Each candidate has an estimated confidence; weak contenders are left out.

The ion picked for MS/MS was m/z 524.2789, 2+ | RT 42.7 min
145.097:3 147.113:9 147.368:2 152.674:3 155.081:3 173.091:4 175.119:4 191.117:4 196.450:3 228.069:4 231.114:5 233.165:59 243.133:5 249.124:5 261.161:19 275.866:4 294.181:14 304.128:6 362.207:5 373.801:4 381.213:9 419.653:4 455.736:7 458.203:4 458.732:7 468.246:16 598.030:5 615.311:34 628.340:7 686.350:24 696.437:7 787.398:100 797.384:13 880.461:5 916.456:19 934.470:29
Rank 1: LFTAFSSFK
Estimated probability: 99%
Molecular formula: C52H74N10O13
Theoretical neutral mass: 1046.5437 Da
Error: -0.4 ppm
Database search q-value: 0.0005
Order not shown by the fragments: none
Ions assigned:
m/z 145.10: TA-CO internal
m/z 147.11: y1
m/z 155.08: TA-H2O internal
m/z 173.09: TA internal
m/z 231.11: FT-H2O internal
m/z 233.17: a2
m/z 249.12: FT internal
m/z 261.16: b2
m/z 294.18: y2
m/z 362.21: b3
m/z 381.21: y3
m/z 458.73: y8-H2O 2+
m/z 468.25: y4
m/z 615.31: y5
m/z 686.35: y6
m/z 787.40: y7
m/z 916.46: y8-H2O
m/z 934.47: y8

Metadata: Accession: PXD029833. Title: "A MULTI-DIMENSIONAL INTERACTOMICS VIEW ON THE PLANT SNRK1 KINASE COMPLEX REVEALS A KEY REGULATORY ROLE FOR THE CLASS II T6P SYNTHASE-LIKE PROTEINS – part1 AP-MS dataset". The sample was taken from Arabidopsis thaliana. GSrhino tag affinity purification on IgG magnetic beads from total protein extracts (some with DSP cross-linking or digitonin, or TAP), on-bead or in-solution Trypsin/Lys-C digestion, label-free LC-MS/MS on LTQ Orbitrap Velos or Q Exactive. Digestion: trypsin.